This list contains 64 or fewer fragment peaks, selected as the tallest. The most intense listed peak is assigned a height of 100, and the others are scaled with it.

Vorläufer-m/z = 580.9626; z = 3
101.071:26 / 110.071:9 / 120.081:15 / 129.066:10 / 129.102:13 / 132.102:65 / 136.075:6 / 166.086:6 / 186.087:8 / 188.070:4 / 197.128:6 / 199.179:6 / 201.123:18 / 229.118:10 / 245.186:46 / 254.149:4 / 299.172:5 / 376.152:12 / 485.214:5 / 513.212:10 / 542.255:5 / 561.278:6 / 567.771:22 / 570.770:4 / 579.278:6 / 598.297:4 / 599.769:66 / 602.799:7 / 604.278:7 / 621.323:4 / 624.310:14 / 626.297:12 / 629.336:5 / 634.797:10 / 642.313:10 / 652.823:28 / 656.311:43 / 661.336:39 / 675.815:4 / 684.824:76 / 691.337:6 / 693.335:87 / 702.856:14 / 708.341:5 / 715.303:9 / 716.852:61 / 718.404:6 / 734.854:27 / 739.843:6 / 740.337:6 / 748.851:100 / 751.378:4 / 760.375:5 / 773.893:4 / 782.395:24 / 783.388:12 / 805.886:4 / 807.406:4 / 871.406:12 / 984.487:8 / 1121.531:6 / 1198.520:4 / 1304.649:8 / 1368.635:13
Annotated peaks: 132.102 [y1+ +L]; 245.186 [y2+ +L]; 229.118 [b2+ +DI]; 376.152 [b3+ +M(ox)]; 513.212 [b4+ +H]; 626.297 [b5+ +L]; 782.395 [b6+ +R]; 542.255 [b9++ +PM(ox)G]; 1198.520 [b10+ +D]; 599.769 [b10++]; 656.311 [b11++ +L]; 1368.635 [b12+ +G]; 684.824 [b12++]; 748.851 [b13++ +Q]; 675.815 [b12-H2O++]; 739.843 [b13-H2O++]; 740.337 [b13-NH3++]; 201.123 [a2+]; 485.214 [a4+]; 598.297 [a5+]; 186.087 [GQ internal]; 299.172 [LGQ internal]; 101.071 [Imm-Q]; 110.071 [Imm-H]
Putative IDs: {"DIM(ox)HLRPM(ox)GDLGQLL": "99%"}
PTMs: oxidation on M3 and oxidation on M8
Formula: C74H125N21O23S2
Calculated mass: 1739.8699 Da
Precursor error: -2.2 ppm
Explained intensity: 53%
Cleavages seen: 11 of 14
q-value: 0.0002

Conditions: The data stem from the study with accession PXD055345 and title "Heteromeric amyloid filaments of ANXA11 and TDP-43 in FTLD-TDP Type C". Sample source (organism): Homo sapiens. The sample: material: prefrontal cortex, sarkosyl-insoluble filament extract; clinical group: FTLD-TDP type C; extract: sarkosyl-insoluble, chymotrypsin digest; fraction: 4. Digested with chymotrypsin. How were the spectra acquired? On Q Exactive Plus, using HCD.